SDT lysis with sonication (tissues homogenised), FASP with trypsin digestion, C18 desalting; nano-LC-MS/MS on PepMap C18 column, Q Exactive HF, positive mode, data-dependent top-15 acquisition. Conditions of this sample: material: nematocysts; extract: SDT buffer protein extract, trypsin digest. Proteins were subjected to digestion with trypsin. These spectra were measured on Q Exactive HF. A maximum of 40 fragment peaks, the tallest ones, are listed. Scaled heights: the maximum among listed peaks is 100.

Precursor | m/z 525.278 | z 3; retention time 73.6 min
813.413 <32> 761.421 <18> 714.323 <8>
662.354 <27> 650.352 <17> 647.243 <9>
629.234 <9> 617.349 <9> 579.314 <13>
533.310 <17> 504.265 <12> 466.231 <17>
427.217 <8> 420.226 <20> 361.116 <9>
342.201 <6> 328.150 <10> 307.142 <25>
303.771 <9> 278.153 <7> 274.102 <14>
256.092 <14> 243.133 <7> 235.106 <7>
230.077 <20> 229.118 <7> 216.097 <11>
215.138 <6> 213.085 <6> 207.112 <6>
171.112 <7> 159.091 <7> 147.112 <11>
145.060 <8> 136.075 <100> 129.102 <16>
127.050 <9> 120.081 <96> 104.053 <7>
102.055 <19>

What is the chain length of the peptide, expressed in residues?
It has 14 residues.

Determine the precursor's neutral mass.
The value is 1572.812 Da, the product of (m/z − 1.00728) and 3.

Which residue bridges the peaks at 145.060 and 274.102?
Gap of 129.042 observed, consistent with residue mass 129.043 for glutamate (E).

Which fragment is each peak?
y1 147.112
y2 307.142
y3 420.226
y4 533.310
y5 662.354
y6 761.421
b2 145.060
b3 274.102
b7 714.323
y1-H2O 129.102
b2-H2O 127.050
b3-H2O 256.092
b5-H2O 466.231
internal PTE 328.150
internal VEI 342.201
internal SELP 427.217
imm. E 102.055

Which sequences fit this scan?
GSELPTEVVEILC(cam)K (almost certain, 99%)

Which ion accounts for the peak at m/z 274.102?
It is b3 at m/z 274.102: the first 3 residues (GSE), charge 1+.